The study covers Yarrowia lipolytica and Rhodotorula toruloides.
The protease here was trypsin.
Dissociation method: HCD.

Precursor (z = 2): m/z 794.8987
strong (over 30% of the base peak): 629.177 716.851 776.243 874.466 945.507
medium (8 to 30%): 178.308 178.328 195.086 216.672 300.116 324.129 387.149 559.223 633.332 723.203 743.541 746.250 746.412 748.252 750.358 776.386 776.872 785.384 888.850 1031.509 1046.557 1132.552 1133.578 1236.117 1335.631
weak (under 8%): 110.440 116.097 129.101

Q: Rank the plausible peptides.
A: {"GVPSDSTAGALAQATSR": 0.99}

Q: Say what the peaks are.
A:
716.851: y15++
874.466: y9
945.507: y10
746.412: y7
1046.557: y11
300.116: int PSD
1133.578: y12
387.149: int PSDS
633.332: y6
1335.631: y14
129.101: a2

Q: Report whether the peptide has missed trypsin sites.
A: No, none.

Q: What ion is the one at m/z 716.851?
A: At m/z 716.851: y15++, corresponding to the last 15 residues (PSDSTAGALAQATSR), charge 2+.

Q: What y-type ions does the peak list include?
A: y6, y7, y9, y10, y11, y12, y14 and y15.

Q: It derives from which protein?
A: BY PROTMAP: gi|342321401|gb|EGU13335.1| putative Sulfite oxidase [Rhodotorula glutinis ATCC 204091] (FGENESH: predicted gene_2.403, A0A0K3C921, Rhodotorula toruloides), residues 1345 to 1361; number of other genes with the same peptide: 2.